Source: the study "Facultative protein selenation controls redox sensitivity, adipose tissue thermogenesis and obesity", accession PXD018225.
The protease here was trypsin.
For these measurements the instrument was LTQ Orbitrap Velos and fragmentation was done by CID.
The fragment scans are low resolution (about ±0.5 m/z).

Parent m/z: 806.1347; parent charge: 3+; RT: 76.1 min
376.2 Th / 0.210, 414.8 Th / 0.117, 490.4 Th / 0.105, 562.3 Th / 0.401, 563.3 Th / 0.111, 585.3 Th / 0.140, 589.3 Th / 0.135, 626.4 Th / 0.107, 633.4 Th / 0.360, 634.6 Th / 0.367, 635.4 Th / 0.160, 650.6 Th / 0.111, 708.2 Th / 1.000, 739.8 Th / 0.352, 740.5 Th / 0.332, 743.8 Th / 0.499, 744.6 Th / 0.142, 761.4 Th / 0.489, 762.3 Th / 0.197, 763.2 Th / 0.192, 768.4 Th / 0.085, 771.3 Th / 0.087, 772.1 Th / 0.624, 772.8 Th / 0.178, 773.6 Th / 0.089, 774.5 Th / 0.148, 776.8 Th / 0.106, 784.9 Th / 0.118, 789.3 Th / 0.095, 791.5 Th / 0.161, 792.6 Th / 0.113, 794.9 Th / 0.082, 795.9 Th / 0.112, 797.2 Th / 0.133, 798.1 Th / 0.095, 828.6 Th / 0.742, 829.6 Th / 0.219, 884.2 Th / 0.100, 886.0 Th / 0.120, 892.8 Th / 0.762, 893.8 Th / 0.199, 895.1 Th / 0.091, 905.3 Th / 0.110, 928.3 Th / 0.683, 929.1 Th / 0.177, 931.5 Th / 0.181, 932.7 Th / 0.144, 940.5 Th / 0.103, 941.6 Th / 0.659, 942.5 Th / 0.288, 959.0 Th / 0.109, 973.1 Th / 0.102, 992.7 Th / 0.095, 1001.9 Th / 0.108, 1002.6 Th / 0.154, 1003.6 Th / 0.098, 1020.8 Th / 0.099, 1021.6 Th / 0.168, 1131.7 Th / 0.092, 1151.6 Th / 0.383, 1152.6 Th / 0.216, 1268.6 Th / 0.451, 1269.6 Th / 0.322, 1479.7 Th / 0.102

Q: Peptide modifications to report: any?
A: Yes - a TMT 6/10/11-plex tag on the N-terminus and a TMT 6/10/11-plex tag on K17.

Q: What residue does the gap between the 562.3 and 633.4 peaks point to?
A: Delta = 71.1; match: alanine (A) (residue mass 71.0).

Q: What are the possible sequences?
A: [TMT6plex]-RVVLLTQEMDAGIQAWK[TMT6plex] - 99%

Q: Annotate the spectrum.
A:
y_1: 376.2
y_2: 562.3
y_2 iso1: 563.3
y_3: 633.4
b_9++: 650.6
b_10++: 708.2
b_11++: 743.8
y_4: 761.4
y_4 iso1: 762.3
b_12++: 772.1
y_12-H2O++: 794.9
b_13++: 828.6
b_14++: 892.8
b_15++: 928.3
y_6: 931.5
y_7: 1002.6
y_7 iso1: 1003.6
b_16++ or b_7-H2O: 1021.6

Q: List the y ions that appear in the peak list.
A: y1, y2, y3, y4, y6 and y7.

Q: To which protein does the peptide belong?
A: Large ribosomal subunit protein mL52 (Mrpl52, Q9D0Y8), residues 75 to 91.